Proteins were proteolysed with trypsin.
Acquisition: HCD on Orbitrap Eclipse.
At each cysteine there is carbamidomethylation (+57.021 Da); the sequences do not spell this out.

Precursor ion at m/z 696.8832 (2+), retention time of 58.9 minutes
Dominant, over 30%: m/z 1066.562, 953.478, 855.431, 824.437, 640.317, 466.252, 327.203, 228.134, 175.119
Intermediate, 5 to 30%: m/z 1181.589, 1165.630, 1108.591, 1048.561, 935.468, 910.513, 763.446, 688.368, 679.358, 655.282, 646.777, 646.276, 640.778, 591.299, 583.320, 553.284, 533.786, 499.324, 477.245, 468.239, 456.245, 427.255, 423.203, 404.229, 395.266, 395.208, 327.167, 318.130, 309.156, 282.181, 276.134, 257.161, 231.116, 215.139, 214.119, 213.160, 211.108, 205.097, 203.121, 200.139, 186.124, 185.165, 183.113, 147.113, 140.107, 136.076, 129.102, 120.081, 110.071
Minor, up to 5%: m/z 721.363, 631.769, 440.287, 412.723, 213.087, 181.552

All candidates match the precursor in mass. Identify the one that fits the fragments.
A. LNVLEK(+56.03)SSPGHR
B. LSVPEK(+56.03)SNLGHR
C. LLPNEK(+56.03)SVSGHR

The peptide is LNVLEK(+56.03)SSPGHR (A). The b and y ions that match come to 15 for A, 2 for B and 1 for C.

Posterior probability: 0.90
Fragment ions: 175.119 y1, 466.252 y4, 553.284 y5, 640.317 y6, 824.437 y7, 412.723 y7(2+), 953.478 y8, 477.245 y8(2+), 1066.562 y9, 533.786 y9(2+), 1165.630 y10, 583.320 y10(2+), 228.134 b2, 327.203 b3, 440.287 b4, 935.468 y8-H2O, 468.239 y8-H2O(2+), 1048.561 y9-H2O, 211.108 b2-NH3, 200.139 a2, 688.368 prec-NH3(2+), 185.165 int. VL-CO, 186.124 int. NV-CO, 213.160 int. VL, 214.119 int. NV, 427.255 int. LEK(+56.03), 456.245 int. NVLE, 110.071 immonium H